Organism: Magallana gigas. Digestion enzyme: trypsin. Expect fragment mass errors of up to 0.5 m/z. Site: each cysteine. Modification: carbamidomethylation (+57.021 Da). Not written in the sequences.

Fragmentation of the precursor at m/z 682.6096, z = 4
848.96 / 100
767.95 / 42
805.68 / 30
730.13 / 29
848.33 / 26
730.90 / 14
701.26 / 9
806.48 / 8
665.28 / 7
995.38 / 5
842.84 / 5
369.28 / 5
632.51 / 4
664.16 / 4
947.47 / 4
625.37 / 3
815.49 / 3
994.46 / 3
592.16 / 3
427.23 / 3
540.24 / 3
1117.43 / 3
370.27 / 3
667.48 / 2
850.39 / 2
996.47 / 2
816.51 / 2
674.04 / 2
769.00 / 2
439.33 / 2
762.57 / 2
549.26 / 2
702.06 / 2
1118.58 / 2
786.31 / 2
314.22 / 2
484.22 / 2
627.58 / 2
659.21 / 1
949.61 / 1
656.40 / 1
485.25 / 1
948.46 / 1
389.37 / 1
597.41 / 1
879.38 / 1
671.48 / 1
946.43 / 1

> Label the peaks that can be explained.
y14 3+ 592.16, y17 3+ 701.26, y18 3+ 730.13, y19 3+ 767.95, y20 3+ 805.68, y21 3+ 848.33, b4 427.23, b5 540.24

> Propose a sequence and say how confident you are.
1) AIEILSDIVQNSKLDEQEIERER, good, 95%